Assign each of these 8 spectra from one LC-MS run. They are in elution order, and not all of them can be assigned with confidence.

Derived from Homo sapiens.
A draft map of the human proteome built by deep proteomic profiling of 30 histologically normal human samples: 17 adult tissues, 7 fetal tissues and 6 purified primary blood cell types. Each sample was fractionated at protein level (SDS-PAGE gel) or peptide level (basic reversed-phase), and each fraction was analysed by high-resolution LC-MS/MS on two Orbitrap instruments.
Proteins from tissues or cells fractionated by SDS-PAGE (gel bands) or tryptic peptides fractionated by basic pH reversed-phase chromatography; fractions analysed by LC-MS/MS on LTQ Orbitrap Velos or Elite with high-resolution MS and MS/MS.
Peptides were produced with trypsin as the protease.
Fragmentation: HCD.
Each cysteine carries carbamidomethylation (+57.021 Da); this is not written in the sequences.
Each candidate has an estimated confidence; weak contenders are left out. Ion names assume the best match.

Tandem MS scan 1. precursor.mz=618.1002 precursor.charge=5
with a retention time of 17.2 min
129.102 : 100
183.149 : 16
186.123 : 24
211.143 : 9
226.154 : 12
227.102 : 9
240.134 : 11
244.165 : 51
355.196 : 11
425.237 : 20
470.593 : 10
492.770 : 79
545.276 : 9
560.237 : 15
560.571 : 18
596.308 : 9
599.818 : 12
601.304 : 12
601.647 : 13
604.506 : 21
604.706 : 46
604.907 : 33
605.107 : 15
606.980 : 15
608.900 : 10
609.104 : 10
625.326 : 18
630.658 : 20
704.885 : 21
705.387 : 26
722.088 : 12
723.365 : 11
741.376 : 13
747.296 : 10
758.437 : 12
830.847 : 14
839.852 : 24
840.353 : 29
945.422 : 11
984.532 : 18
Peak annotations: 244.165 y2 +PK, 758.437 y6, 984.532 y8 +PE, 492.770 y8^2+, 599.818 y10^2+ +VD, 704.885 y12^2+ +PI, 186.123 b2 +GK, 839.852 b16^2+, 560.237 b16^3+, 129.102 y1-H2O, 226.154 y2-H2O, 355.196 y3-H2O, 830.847 b16-H2O^2+, 425.237 int. DPIV, 741.376 int. PEKEKE, 560.571 b16^3+ iso1, 705.387 y12^2+ iso1, 840.353 b16^2+ iso1
Top candidate: GKEGDSEKESEKSDGDPIVDPEKEKEPK
Assignment confidence: 0.60
Competing matches: another sequence or form (0.40)

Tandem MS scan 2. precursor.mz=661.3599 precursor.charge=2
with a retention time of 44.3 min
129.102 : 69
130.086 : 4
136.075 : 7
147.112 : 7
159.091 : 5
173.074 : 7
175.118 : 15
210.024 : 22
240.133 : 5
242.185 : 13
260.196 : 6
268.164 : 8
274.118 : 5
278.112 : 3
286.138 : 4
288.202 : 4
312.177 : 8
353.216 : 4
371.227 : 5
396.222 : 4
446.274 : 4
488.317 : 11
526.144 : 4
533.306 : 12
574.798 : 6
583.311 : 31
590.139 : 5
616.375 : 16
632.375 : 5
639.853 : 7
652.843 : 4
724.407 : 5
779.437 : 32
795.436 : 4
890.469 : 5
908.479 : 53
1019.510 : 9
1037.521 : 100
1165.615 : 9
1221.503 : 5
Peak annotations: 175.118 y1 +R, 288.202 y2 +I, 488.317 y4 +SL, 616.375 y5 +Q, 779.437 y6 +Y, 908.479 y7 +E, 1037.521 y8 +E, 1165.615 y9 +K, 583.311 y9^2+, 890.469 y7-H2O, 1019.510 y8-H2O, 574.798 y9-NH3^2+, 268.164 b2-NH3, 396.222 b3-H2O, 129.102 a1, 652.843 p-NH3^2+, 136.075 Y immonium
Top candidate: (+43.01)-LKEEYQSLIR
Assignment confidence: 0.99

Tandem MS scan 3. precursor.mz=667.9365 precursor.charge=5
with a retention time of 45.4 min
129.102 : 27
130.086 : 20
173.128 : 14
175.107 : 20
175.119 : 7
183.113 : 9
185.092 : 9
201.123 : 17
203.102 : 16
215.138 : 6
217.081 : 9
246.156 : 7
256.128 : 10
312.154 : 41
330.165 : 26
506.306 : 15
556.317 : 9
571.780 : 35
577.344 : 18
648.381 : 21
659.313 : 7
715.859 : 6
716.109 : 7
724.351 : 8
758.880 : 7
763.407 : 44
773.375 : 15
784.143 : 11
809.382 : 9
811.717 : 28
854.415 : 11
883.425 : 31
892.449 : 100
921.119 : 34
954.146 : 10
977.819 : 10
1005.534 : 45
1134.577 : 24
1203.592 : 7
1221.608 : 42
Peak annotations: 175.119 y1 +R, 556.317 y5, 571.780 y10^2+, 724.351 y18^3+, 773.375 y19^3+ +F, 811.717 y20^3+ +D, 854.415 y21^3+ +K, 883.425 y22^3+ +S, 921.119 y23^3+ +I, 954.146 y24^3+ +V, 977.819 y25^3+ +A, 203.102 b2 +TT, 185.092 b2-H2O, 175.107 a2
Top candidate: TTTTAVISKDFTEDRIWLN(+0.98)GREEDVGQPR
Assignment confidence: 0.90

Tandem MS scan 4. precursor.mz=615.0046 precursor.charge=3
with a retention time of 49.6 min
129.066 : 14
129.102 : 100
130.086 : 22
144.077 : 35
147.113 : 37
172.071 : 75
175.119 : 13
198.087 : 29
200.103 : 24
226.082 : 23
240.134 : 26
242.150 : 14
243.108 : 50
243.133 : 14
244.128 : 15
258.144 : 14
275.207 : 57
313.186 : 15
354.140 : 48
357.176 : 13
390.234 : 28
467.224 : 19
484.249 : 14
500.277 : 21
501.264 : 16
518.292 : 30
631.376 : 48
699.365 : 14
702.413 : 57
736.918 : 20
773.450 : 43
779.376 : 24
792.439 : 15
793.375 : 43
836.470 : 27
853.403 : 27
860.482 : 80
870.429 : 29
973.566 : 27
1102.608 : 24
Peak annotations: 147.113 y1 +K, 275.207 y2 +K, 390.234 y3 +D, 518.292 y4 +Q, 631.376 y5 +L, 702.413 y6 +A, 773.450 y7 +A, 860.482 y8 +S, 973.566 y9 +L, 1102.608 y10 +E, 736.918 y13^2+ +LEK, 836.470 y15^2+ +AQ, 172.071 b1 +(+43.01)-Q, 243.108 b2 +A, 484.249 b4 +QL, 870.429 b7 +EKE, 129.102 y1-H2O, 130.086 y1-NH3, 500.277 y4-H2O, 501.264 y4-NH3, 792.439 y14-NH3^2+, 226.082 b2-NH3, 354.140 b3-NH3, 467.224 b4-NH3, 853.403 b7-NH3, 144.077 a1, 200.103 int. AQ, 240.134 int. EK-H2O, 242.150 int. QL, 243.133 int. LE, 244.128 int. DK, 258.144 int. EK, 313.186 int. AQL, 357.176 int. LQD
Top candidate: (+43.01)-QAQLEKELSAALQDKK
Assignment confidence: 0.99

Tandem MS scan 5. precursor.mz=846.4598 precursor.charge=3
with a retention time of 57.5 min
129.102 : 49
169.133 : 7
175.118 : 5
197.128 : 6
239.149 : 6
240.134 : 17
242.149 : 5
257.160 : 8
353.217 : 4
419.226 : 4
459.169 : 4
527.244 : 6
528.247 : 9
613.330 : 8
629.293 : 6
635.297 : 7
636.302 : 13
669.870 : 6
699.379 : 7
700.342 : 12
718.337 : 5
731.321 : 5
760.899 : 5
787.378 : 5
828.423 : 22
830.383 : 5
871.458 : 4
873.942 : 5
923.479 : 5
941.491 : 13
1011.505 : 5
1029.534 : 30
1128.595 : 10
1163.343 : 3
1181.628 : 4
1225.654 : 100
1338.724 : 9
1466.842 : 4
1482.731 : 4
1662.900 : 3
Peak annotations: 175.118 y1 +R, 699.379 y5, 871.458 y7 +TA, 1029.534 y9 +GT, 1128.595 y10 +V, 1225.654 y11 +P, 613.330 y11^2+, 1338.724 y12 +L, 669.870 y12^2+, 1466.842 y13 +K, 731.321 b6, 830.383 b7 +V, 169.133 int. PV-CO, 197.128 int. PV, 242.149 int. LQ, 257.160 int. QK, 459.169 int. DEDV
Top candidate: (+43.01)-SLKDEDVLQKLPVGTTATLYFR
Assignment confidence: 0.90

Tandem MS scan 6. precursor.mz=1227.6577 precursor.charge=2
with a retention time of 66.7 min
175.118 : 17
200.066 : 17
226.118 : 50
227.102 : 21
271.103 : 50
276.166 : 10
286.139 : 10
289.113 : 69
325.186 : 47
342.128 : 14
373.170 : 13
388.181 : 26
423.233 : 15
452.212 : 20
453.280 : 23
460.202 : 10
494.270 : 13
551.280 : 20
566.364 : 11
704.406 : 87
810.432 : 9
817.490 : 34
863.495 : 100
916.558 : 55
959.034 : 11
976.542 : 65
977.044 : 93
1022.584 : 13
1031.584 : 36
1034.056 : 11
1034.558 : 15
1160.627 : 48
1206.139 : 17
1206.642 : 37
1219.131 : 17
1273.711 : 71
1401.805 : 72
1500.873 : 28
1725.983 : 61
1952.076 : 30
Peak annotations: 175.118 y1 +R, 276.166 y2 +T, 423.233 y3 +F, 494.270 y4 +A, 704.406 y6 +PL, 817.490 y7 +L, 916.558 y8 +V, 1031.584 y9 +D, 1160.627 y10 +E, 1273.711 y11 +L, 1401.805 y12 +K, 1500.873 y13 +V, 1725.983 y15 +PQ, 863.495 y15^2+, 1952.076 y17 +PE, 976.542 y17^2+, 1034.056 y18^2+ +D, 289.113 b3 +(+43.01)-SSA, 388.181 b4 +V, 200.066 b2-H2O, 271.103 b3-H2O, 1219.131 p-NH3^2+, 226.118 int. PQ, 227.102 int. PE, 286.139 int. AVD, 325.186 int. PQV, 342.128 int. DPE, 373.170 int. SAVD, 452.212 int. PEPQ, 453.280 int. PQVK, 551.280 int. PEPQV, 566.364 int. PQVKL, 977.044 y17^2+ iso1, 1034.558 y18^2+ iso1
Top candidate: (+43.01)-SSAVDPEPQVKLEDVLPLAFTR
Assignment confidence: 0.99

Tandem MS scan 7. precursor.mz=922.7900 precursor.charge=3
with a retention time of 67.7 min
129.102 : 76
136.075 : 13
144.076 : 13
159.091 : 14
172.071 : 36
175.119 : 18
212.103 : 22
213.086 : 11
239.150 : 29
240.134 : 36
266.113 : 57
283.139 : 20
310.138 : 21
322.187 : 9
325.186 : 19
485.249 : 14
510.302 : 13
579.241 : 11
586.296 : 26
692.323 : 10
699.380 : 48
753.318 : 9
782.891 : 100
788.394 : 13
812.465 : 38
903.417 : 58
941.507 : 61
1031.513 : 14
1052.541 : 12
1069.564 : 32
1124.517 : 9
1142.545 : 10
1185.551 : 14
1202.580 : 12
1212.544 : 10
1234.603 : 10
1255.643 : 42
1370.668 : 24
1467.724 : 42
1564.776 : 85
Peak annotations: 175.119 y1 +R, 322.187 y2 +F, 485.249 y3 +Y, 586.296 y4 +T, 699.380 y5 +L, 812.465 y6 +I, 941.507 y7 +E, 1069.564 y8 +Q, 1255.643 y9 +W, 1370.668 y10 +D, 1467.724 y11 +P, 1564.776 y12 +P, 782.891 y12^2+, 172.071 b1 +(+43.01)-Q, 1202.580 b10, 1052.541 y8-NH3, 283.139 b2-NH3, 144.076 a1, 212.103 int. PN, 213.086 int. DP, 310.138 int. DPP, 325.186 int. PNL, 510.302 int. PNLGK, 753.318 int. PPDWQE, 136.075 Y immonium, 159.091 W immonium
Top candidate: (+43.01)-QKPNLGKYDDPPDWQEILTYFR
Assignment confidence: 0.98

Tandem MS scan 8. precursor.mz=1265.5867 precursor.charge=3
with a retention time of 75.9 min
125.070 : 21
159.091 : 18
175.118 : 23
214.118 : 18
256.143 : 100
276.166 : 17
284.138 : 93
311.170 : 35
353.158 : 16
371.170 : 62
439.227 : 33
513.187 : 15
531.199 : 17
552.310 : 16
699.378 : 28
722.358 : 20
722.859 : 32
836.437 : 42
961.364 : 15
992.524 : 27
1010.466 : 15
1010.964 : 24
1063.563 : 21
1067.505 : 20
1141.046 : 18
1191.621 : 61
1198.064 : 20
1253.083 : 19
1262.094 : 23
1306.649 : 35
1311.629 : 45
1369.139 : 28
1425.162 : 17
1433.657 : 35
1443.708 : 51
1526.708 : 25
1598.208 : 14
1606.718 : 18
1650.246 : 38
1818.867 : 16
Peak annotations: 175.118 y1 +R, 276.166 y2 +T, 439.227 y3 +Y, 552.310 y4 +I, 699.378 y5 +F, 836.437 y6 +H, 992.524 y8 +GV, 1063.563 y9 +A, 1191.621 y11 +GA, 1306.649 y12 +D, 1443.708 y13 +H, 722.358 y13^2+, 1010.466 y18^2+, 214.118 b2 +(+43.01)-GL, 311.170 b3 +P, 1253.083 y22-NH3^2+, 256.143 int. PW-CO, 284.138 int. PW, 353.158 int. PWS-H2O, 371.170 int. PWS, 531.199 int. PWSC, 159.091 W immonium, 722.859 y13^2+ iso1, 1010.964 y18^2+ iso1
Top candidate: (+43.01)-GLPWSCSVEDVQNFLSDCTIHDGAAGVHFIYTR
Assignment confidence: 0.90